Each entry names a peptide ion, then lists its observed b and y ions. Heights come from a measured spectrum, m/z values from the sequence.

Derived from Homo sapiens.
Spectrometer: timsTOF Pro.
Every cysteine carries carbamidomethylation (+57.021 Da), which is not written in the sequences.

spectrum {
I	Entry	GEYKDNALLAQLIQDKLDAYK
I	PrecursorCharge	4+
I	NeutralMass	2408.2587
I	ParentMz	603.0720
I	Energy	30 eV
310.176(8.8%) "y2";
381.213(64.9%) "y3";
389.672(100.0%) "b7++";
478.230(38.6%) "b4";
609.324(37.7%) "y5";
703.388(25.4%) "y12++";
707.299(47.4%) "b6";
737.419(9.6%) "y6";
759.930(17.5%) "y13++";
778.337(36.0%) "b7";
852.446(27.2%) "y7";
891.421(52.6%) "b8";
980.505(38.6%) "y8"
}

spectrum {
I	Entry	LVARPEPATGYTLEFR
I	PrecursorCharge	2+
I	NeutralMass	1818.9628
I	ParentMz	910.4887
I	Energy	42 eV
322.187(57.3%) "y2";
440.298(56.4%) "b4";
564.314(58.1%) "y4";
666.393(100.0%) "b6";
885.446(22.2%) "y7";
935.531(33.3%) "b9";
986.494(23.9%) "y8";
1154.584(37.6%) "y10";
1155.616(57.3%) "b11";
1369.747(35.0%) "b13";
1380.679(36.7%) "y12"
}

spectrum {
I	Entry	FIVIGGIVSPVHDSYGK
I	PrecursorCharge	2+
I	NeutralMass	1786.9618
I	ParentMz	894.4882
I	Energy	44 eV
204.134(92.2%) "y2";
261.160(100.0%) "b2";
360.228(52.2%) "b3";
530.334(11.1%) "b5";
569.257(75.5%) "y5";
587.355(71.1%) "b6";
706.315(62.2%) "y6";
902.437(52.2%) "y8";
989.469(55.6%) "y9";
1258.643(58.9%) "y12";
1315.664(48.9%) "y13"
}

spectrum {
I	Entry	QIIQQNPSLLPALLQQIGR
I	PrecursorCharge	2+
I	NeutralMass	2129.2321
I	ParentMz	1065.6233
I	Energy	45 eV
232.140(59.6%) "y2";
242.150(77.8%) "b2";
355.234(46.5%) "b3";
473.283(100.0%) "y4";
483.293(59.6%) "b4";
601.342(50.5%) "y5";
611.351(52.5%) "b5";
714.426(24.2%) "y6";
725.394(47.5%) "b6";
827.510(41.4%) "y7";
898.547(11.1%) "y8";
909.479(50.5%) "b8";
995.600(83.8%) "y9";
1022.563(20.2%) "b9";
1108.684(80.8%) "y10";
1135.647(34.4%) "b10";
1221.768(32.3%) "y11";
1308.800(28.3%) "y12";
1405.853(36.4%) "y13";
1519.896(66.7%) "y14";
1529.905(49.5%) "b14"
}

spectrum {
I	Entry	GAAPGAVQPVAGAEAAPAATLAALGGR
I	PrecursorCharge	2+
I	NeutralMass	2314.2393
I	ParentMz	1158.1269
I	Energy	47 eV
297.156(22.1%) "b4";
354.177(23.0%) "b5";
402.246(25.2%) "y4";
425.214(52.7%) "b6";
473.283(26.1%) "y5";
524.283(65.8%) "b7";
544.320(34.7%) "y6";
652.341(100.0%) "b8";
657.404(17.1%) "y7";
749.394(13.5%) "b9";
758.452(5.0%) "y8";
829.489(10.4%) "y9";
848.462(25.2%) "b10";
919.500(38.3%) "b11";
976.521(18.0%) "b12";
997.579(22.5%) "y11";
1047.558(27.5%) "b13";
1068.616(4.5%) "y12";
1139.653(15.3%) "y13";
1176.601(15.3%) "b14";
1247.638(22.5%) "b15";
1268.696(14.0%) "y14";
1318.675(23.0%) "b16";
1339.733(13.5%) "y15";
1396.754(22.1%) "y16";
1467.791(20.3%) "y17";
1663.913(17.6%) "y19"
}

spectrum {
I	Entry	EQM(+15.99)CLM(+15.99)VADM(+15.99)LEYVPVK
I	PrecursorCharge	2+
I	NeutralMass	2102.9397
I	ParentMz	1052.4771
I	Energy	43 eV
343.234(100.0%) "y3";
405.144(59.0%) "b3";
605.366(66.0%) "y5";
678.259(44.0%) "b5";
734.408(45.0%) "y6";
825.294(26.0%) "b6";
847.492(75.0%) "y7";
924.362(10.0%) "b7";
995.399(72.0%) "b8";
1109.555(10.0%) "y9";
1180.592(26.0%) "y10";
1279.660(28.0%) "y11";
1539.780(53.0%) "y13"
}

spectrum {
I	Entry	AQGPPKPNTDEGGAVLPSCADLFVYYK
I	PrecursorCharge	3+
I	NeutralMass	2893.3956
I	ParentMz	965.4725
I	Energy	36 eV
474.247(21.1%) "y7++";
660.813(64.2%) "b14++";
681.824(83.2%) "y11++";
710.347(100.0%) "b15++";
766.889(73.7%) "b16++";
1162.055(24.2%) "b23++";
1211.589(63.1%) "b24++";
1362.640(10.5%) "y11";
1419.686(32.6%) "b15"
}

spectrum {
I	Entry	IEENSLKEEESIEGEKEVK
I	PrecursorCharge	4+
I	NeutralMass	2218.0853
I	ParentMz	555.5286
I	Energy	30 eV
243.134(12.4%) "b2";
246.181(23.8%) "y2";
345.195(19.1%) "y6++";
372.177(22.5%) "b3";
375.224(28.5%) "y3";
466.258(3.4%) "y8++";
486.219(3.7%) "b4";
503.319(27.9%) "y4";
573.251(21.5%) "b5";
574.296(31.9%) "y10++";
601.283(16.8%) "b10++";
632.361(36.9%) "y5";
644.799(21.5%) "b11++";
686.336(11.7%) "b6";
689.383(100.0%) "y6";
701.341(8.1%) "b12++";
703.338(16.8%) "y12++";
767.386(9.1%) "y13++";
794.373(15.4%) "b14++";
818.425(91.6%) "y7";
867.444(18.1%) "y15++";
924.465(14.8%) "y16++";
931.509(24.5%) "y8";
943.473(15.8%) "b8";
988.987(37.9%) "y17++";
1018.542(15.4%) "y9";
1147.584(17.8%) "y10";
1276.627(3.4%) "y11";
1288.590(16.8%) "b11";
1405.669(8.1%) "y12"
}

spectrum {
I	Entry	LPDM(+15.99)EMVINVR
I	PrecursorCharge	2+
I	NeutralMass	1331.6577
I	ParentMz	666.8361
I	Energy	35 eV
274.187(50.0%) "y2";
326.171(48.5%) "b3";
388.230(53.8%) "y3";
473.206(15.9%) "b4";
501.314(100.0%) "y4";
600.383(78.0%) "y5";
602.249(80.3%) "b5";
731.423(73.5%) "y6";
733.290(8.3%) "b6";
832.358(15.9%) "b7";
860.466(65.1%) "y7";
945.442(34.1%) "b8";
1007.501(33.3%) "y8";
1122.528(32.6%) "y9";
1219.581(38.6%) "y10"
}

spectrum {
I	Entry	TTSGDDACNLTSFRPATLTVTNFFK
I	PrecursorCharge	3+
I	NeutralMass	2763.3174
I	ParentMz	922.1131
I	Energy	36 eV
294.181(62.7%) "y2";
347.156(55.1%) "b4";
441.250(55.9%) "y3";
462.183(52.5%) "b5";
485.274(22.0%) "y8++";
577.210(54.2%) "b6";
619.843(43.2%) "y11++";
648.247(41.5%) "b7";
656.340(36.5%) "y5";
697.893(66.9%) "y12++";
755.409(39.8%) "y6";
763.831(53.4%) "b14++";
771.427(24.6%) "y13++";
808.278(27.1%) "b8";
814.943(55.9%) "y14++";
847.876(39.8%) "b16++";
856.456(20.3%) "y7";
865.467(75.4%) "y15++";
898.399(50.0%) "b17++";
922.009(49.1%) "y16++";
922.321(30.5%) "b9";
969.540(17.8%) "y8";
979.031(25.4%) "y17++";
1059.046(50.8%) "y18++";
1094.565(66.9%) "y19++";
1136.452(30.5%) "b11";
1152.078(40.7%) "y20++";
1209.592(29.7%) "y21++";
1238.102(79.6%) "y22++";
1281.618(100.0%) "y23++";
1370.553(50.0%) "b13"
}

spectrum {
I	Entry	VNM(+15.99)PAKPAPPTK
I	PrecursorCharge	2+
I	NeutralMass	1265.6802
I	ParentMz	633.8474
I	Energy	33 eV
214.119(22.5%) "b2";
248.160(39.0%) "y2";
345.213(25.7%) "y3";
361.154(51.8%) "b3";
442.266(100.0%) "y4";
458.207(23.3%) "b4";
513.303(26.9%) "y5";
529.244(27.7%) "b5";
610.356(69.9%) "y6";
657.339(15.3%) "b6";
738.451(26.9%) "y7";
754.392(31.7%) "b7";
809.488(50.6%) "y8";
825.429(26.1%) "b8";
906.541(84.7%) "y9";
922.482(8.4%) "b9";
1053.576(22.9%) "y10";
1120.582(5.6%) "b11";
1167.619(32.1%) "y11"
}

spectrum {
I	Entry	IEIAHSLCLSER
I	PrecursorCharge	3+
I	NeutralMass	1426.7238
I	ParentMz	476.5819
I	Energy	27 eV
391.194(37.8%) "y3";
501.245(74.5%) "y8++";
504.278(24.4%) "y4";
536.764(100.0%) "y9++";
593.306(32.2%) "y10++";
657.827(50.0%) "y11++";
664.308(32.8%) "y5";
777.392(32.2%) "y6";
864.424(51.1%) "y7";
1001.483(13.3%) "y8";
1072.520(13.9%) "y9"
}